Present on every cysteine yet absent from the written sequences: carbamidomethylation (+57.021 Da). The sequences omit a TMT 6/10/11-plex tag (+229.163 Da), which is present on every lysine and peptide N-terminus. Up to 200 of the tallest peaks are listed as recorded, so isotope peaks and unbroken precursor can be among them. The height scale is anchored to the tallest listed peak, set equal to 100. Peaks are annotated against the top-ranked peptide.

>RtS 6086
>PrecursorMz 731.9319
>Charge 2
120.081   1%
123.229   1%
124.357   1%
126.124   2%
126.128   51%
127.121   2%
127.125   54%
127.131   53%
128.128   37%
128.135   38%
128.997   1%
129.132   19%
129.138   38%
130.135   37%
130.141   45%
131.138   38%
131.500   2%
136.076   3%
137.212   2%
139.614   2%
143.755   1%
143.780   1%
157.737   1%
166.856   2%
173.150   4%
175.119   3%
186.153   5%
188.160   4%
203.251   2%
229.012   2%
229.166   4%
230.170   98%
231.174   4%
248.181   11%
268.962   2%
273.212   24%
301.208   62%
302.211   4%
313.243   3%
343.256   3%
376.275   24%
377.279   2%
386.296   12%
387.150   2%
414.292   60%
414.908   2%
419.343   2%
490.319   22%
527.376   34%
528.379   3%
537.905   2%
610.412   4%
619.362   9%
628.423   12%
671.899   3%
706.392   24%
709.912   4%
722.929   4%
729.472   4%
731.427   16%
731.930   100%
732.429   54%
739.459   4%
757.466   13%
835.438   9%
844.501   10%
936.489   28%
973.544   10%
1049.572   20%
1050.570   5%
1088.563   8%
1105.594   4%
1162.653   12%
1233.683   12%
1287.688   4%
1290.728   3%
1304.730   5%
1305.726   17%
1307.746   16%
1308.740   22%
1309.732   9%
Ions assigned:
  731.93 precursor^2+
  230.17 intact tag
  301.21 b1
  414.29 b2
  127.13 reporter ion
  732.43 precursor^2+ isotope
  127.13 reporter ion
  126.13 reporter ion
  130.14 reporter ion
  128.14 reporter ion
  129.14 reporter ion
  131.14 reporter ion
  130.14 reporter ion
  128.13 reporter ion
  527.38 b3
  936.49 y6
  273.21 a1
  706.39 y4
  376.28 y1
  490.32 y2
  1049.57 y7
  129.13 reporter ion
  757.47 b5
  386.30 a2
  1162.65 y8
  628.42 b4
  973.54 b7
  844.50 b6
  619.36 y3
  835.44 y5
  1050.57 y7 isotope
  302.21 b1 isotope
  722.93 precursor-H2O^2+
  610.41 b4-H2O
  729.47 a5
  739.46 b5-H2O
  231.17 intact tag isotope
  528.38 b3 isotope
  126.12 reporter ion
  127.12 reporter ion
  377.28 y1 isotope
Call: AILTESENK
Est. probability: 0.99
PTMs: only the fixed ones; Formula: C58[13C]8H113N13[15N]2O21; Monoisotopic mass: 1461.8445 Da; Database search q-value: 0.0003; Source protein: Golgin subfamily A member 4 (GOLGA4, Q13439); Organism: Homo sapiens; Observed mass: 1461.849 Da

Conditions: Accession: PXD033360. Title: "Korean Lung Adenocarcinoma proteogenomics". Sample organism: Homo sapiens. Sample details: material: lung tissue; clinical group: never-smoker lung adenocarcinoma without EGFR or ALK alteration; extract: tryptic peptides, high-pH reversed-phase fraction, global proteome; fraction: 12. Digestion protease: trypsin. Instrument used: Q Exactive. Fragmentation used: HCD.